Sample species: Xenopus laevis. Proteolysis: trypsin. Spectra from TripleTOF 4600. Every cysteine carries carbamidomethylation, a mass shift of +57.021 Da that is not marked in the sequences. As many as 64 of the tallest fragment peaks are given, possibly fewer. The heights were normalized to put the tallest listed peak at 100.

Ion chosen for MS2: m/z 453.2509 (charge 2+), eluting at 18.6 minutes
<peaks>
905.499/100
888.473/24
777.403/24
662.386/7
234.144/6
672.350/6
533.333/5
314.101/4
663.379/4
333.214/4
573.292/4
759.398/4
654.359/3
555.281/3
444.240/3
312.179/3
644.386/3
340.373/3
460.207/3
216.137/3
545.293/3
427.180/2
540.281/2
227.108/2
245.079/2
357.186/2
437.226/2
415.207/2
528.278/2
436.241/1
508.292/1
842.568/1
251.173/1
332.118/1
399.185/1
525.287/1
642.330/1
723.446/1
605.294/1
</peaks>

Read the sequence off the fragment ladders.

Precursor m/z = 453.2509, charge = 2+, neutral mass = 904.487 Da.

y ladder (C-terminus first), start = water + proton (19.018):
y2 234.144: +215.126 = a gap (could be K + S, in either order)
y3 333.214: +99.070 = V
y5 533.333: +200.119 = a gap (could be L/I + S, or T + V, in either order)
y7 777.403: +244.070 = a gap (could be D + E, or M(+15.99) + P, in either order)
MH+ minus the last y ion: 128.09 = K

b series, read from the N-terminus, beginning at a proton (1.007):
b? 460.207: +459.200 = a gap of unknown composition
b? 573.292: +113.085 = L/I
b? 759.398: +186.106 = a gap (could be S + V, in either order)
MH+ - H2O - last b ion: 128.09 = K

The complement of y 533.333 lies 87.04 from b 460.207: S
The complement of y 234.144 lies 87.04 from b 759.398: S

The steps fix K<244.070>SLVSK, where a mass stands for residues that they leave open. L is written for L/I.

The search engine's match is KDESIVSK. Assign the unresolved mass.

DE weighs 244.070, for the gap of 244.070.
Total: 904.487 Da calculated, 904.487 Da from the precursor.

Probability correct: 0.99
What each peak is: 216.137: a2, 234.144: y2, 333.214: y3, 460.207: b4, 533.333: y5, 545.293: a5, 555.281: b5-H2O, 573.292: b5, 759.398: b7, 777.403: y7, 905.499: prec